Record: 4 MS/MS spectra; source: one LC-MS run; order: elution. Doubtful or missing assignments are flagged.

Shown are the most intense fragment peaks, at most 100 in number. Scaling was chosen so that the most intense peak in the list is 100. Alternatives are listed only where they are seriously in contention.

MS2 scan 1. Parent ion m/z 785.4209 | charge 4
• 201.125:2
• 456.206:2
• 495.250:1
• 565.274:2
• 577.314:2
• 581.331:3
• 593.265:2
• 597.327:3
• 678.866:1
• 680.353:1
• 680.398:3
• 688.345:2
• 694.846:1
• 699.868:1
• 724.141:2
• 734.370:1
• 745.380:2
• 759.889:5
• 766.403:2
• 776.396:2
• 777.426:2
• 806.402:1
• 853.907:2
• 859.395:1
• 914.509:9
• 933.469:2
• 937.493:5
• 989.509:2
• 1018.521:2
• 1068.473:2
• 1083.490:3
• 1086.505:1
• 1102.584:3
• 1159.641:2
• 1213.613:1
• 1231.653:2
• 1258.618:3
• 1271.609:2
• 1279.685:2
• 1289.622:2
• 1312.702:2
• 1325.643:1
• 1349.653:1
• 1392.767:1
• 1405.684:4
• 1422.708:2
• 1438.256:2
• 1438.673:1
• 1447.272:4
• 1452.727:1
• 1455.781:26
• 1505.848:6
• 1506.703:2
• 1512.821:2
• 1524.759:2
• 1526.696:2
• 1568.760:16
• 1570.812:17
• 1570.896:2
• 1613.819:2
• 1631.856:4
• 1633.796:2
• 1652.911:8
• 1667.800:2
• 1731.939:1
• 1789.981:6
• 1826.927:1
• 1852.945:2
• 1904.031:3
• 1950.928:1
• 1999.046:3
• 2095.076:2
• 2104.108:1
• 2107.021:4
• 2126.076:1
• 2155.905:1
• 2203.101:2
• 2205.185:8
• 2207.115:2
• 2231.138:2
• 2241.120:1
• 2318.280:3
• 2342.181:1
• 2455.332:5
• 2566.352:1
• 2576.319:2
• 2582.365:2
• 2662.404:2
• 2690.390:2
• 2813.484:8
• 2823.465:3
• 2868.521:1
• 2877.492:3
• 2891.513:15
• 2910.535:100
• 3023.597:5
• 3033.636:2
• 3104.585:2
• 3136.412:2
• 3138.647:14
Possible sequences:
#1 DLPTEQHISTLNHFLLVEHPHVYTLGK - 0.99
Modified residues: none
Chemical formula: C144H220N38O41
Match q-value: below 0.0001
Organism: Chryseobacterium nematophagum
Order taken from the database: T4-Q6, S9-L11, V17-H19, P20-H21, Y23-K27
Peak annotations: 581.331 is y5, 680.398 is y6, 914.509 is y8, 1279.685 is y11, 1392.767 is y12, 1505.848 is y13, 1652.911 is y14, 1789.981 is y15, 597.327 is y15^3+, 1904.031 is y16, 2205.185 is y19, 2318.280 is y20, 1159.641 is y20^2+, 2455.332 is y21, 2813.484 is y24, 2910.535 is y25, 1455.781 is y25^2+, 3023.597 is y26, 1349.653 is b12, 1633.796 is b14, 2566.352 is y22-17, 1447.272 is y25-17^2+, 2207.115 is b19-18, 201.125 is a2, 3138.647 is precursor

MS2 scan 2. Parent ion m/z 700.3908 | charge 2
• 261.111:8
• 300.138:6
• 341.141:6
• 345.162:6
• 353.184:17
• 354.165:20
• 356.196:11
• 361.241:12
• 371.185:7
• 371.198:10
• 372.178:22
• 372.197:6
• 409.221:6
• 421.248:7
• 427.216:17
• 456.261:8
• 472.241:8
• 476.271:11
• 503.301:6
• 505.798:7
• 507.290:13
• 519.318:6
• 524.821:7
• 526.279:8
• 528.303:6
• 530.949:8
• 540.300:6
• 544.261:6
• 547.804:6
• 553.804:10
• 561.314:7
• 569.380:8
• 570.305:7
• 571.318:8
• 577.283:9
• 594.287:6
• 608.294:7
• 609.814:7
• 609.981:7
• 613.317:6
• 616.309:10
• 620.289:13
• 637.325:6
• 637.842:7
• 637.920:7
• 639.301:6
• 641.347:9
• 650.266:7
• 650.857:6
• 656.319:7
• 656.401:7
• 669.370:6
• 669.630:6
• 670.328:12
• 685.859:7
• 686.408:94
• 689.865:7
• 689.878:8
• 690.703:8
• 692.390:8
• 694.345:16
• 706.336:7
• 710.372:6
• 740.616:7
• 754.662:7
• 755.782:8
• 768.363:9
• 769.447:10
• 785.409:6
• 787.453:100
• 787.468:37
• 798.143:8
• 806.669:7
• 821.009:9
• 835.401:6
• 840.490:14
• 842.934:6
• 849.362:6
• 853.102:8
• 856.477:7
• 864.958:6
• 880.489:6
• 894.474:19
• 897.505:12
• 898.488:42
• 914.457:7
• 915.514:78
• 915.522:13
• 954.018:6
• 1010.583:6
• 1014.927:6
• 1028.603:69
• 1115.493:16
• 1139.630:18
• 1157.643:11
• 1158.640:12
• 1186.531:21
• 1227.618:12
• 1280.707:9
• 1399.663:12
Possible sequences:
#1 EIEIQTPLDTIK - 0.99
Modified residues: none
Chemical formula: C62H106N14O22
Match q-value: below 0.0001
Organism: Chryseobacterium nematophagum
Order taken from the database: E1-I2, P7-L8, T10-K12
Peak annotations: 361.241 is y3, 476.271 is y4, 686.408 is y6, 787.453 is y7, 915.514 is y8, 1028.603 is y9, 1157.643 is y10, 372.178 is b3, 613.317 is b5, 669.370 is y6-17, 769.447 is y7-18, 897.505 is y8-18, 898.488 is y8-17, 1010.583 is y9-18, 505.798 is y9-18^2+, 1139.630 is y10-18, 354.165 is b3-18, 427.216 is int. TPLD, 472.241 is int. EIQT, 540.300 is int. PLDTI, 1158.640 is y10 iso1

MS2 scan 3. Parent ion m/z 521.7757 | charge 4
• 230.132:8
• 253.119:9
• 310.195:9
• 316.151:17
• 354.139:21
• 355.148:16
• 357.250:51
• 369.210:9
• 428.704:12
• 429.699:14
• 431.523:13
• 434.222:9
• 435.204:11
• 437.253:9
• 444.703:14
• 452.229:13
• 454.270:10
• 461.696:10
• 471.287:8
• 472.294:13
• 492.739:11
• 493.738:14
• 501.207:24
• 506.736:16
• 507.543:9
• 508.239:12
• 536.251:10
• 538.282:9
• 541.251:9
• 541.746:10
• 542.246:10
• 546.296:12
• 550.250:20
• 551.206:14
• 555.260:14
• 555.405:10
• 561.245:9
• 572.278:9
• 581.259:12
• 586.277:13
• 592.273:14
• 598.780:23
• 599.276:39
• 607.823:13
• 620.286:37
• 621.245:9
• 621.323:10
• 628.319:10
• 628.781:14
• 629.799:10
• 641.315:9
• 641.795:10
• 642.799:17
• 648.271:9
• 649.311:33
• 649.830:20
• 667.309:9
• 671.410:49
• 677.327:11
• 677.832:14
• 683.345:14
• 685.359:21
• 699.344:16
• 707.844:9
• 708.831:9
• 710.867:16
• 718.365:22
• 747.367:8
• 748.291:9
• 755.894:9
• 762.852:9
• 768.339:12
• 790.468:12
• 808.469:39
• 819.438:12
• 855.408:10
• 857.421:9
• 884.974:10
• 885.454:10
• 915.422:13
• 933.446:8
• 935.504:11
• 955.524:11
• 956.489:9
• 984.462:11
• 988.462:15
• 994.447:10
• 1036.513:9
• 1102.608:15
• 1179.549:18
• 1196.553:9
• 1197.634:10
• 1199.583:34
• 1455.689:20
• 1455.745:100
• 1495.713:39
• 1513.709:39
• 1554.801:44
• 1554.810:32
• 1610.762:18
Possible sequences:
#1 TITDVVSHEFFHTVNPLK - 0.90
Modified residues: none
Chemical formula: C96H146N24O28
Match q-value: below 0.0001
Order taken from the database: T1-V5, S7-E9, T13-V14, P16-K18
Peak annotations: 357.250 is y3, 471.287 is y4, 671.410 is y6, 808.469 is y7, 1102.608 is y9, 1455.745 is y12, 1554.810 is y13, 454.270 is y4-17, 316.151 is int. TDV, 354.139 is int. SHE, 452.229 is int. HTVN, 501.207 is int. SHEF, 561.245 is int. HEFF

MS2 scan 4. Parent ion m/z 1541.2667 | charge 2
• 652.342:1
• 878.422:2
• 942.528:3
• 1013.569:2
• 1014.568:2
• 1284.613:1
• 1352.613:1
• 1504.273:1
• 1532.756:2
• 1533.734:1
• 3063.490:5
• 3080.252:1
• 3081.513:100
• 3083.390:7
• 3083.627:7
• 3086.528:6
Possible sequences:
#1 ISNSILNTVAPNSSAFIDASSNPEYNLSR - 0.60
Peak annotations: 652.342 is y5, 1352.613 is y12, 942.528 is b9, 1013.569 is b10, 1532.756 is precursor-17^2+, 3081.513 is precursor, 1014.568 is b10 iso1

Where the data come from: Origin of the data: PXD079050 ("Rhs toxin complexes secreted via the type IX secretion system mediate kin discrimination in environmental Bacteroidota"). The sample originates from Chryseobacterium nematophagum. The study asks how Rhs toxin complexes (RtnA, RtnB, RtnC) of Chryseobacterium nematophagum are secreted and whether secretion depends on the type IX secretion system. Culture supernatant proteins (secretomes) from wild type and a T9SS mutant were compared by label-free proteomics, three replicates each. Conditions of this sample: material: culture supernatant (secreted proteins); time: overnight culture; extract: TCA precipitation. Enzyme used for proteolysis: trypsin. Data were collected on timsTOF HT.